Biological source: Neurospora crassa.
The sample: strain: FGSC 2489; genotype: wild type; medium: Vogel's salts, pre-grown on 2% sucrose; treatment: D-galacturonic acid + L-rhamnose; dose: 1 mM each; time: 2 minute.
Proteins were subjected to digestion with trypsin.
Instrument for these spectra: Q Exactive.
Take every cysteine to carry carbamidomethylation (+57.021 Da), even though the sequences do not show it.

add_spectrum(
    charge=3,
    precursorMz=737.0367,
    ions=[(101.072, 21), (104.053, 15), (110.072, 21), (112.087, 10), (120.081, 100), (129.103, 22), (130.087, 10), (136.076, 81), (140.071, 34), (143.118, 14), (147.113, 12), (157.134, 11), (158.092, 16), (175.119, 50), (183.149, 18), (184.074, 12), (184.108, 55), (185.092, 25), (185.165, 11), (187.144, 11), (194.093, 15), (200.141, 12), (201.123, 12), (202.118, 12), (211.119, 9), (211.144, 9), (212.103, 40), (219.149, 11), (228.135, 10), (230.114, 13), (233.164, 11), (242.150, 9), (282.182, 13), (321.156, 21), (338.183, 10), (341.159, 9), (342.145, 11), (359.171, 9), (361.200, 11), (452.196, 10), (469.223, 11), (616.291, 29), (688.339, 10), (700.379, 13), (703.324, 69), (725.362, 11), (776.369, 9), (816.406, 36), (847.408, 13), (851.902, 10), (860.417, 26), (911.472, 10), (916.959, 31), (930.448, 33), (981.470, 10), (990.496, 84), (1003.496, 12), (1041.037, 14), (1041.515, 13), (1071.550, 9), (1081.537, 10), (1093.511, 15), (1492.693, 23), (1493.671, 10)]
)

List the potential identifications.
QTFLARPNTSYNLSFMYR 99%

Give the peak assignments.
a1 at 101.072; imm M at 104.053; imm R-NH3 at 112.087; imm F at 120.081; imm Y at 136.076; y1-NH3 at 158.092; y1 at 175.119; internal-NL-CO at 200.141; internal-LS at 201.123; a2 at 202.118; b2-H2O at 212.103; internal-NL at 228.135; b2 at 230.114; y2-NH3 at 321.156; y2 at 338.183; b3-H2O at 359.171; y3-NH3 at 452.196; y3 at 469.223; y4 at 616.291; b12-H2O++ at 688.339; b6-NH3 at 700.379; y5 at 703.324; y6 at 816.406; y14-NH3++ at 851.902; y14++ at 860.417; b8-NH3 at 911.472; y15++ at 916.959; y7 at 930.448; y16++ at 990.496; y8 at 1093.511; y12 at 1492.693

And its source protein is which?
CBM-cenC domain-containing protein (NCU09498, Q7S1H3), residues 311 to 328.

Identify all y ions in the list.
y1, y2, y3, y4, y5, y6, y7, y8, y12, y14, y15 and y16.